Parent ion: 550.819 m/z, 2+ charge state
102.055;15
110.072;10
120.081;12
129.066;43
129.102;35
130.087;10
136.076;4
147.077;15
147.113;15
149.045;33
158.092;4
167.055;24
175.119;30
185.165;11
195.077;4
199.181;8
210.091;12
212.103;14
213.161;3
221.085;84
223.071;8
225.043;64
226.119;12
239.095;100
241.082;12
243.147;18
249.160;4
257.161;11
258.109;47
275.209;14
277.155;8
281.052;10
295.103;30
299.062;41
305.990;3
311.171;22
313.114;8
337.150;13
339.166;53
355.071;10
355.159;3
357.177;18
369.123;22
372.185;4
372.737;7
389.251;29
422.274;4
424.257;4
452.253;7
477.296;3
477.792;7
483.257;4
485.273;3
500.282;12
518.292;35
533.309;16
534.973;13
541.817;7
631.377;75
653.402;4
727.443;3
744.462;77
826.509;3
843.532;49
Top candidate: EQVIIENKK 99%
Modified residues: none | Monoisotopic mass: 1099.6237 Da | Order not shown by the fragments: E1-Q2
Peak annotations:
- 744.462: y6
- 631.377: y5
- 339.166: b3-H2O
- 843.532: y7
- 258.109: b2
- 518.292: y4
- 129.102: y1-H2O
- 389.251: y3
- 357.177: b3
- 147.113: y1
- 102.055: a1
- 275.209: y2
- 500.282: y4-H2O
- 241.082: b2-NH3
- 130.087: y1-NH3
- 541.817: precursor-H2O++
- 372.737: y6++
- 452.253: b4-H2O
- 372.185: int(ENK)
- 826.509: y7-NH3
- 727.443: y6-NH3
- 485.273: int(IENK)
- 477.296: y8-H2O++

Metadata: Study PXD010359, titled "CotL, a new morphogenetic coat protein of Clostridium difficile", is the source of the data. organism=Clostridioides difficile 630. Sample conditions: strain: 630; material: spores; extract: total spore proteins, urea 8 M. The protease here was trypsin. Instrument used: Q Exactive HF. Fragmentation used: HCD.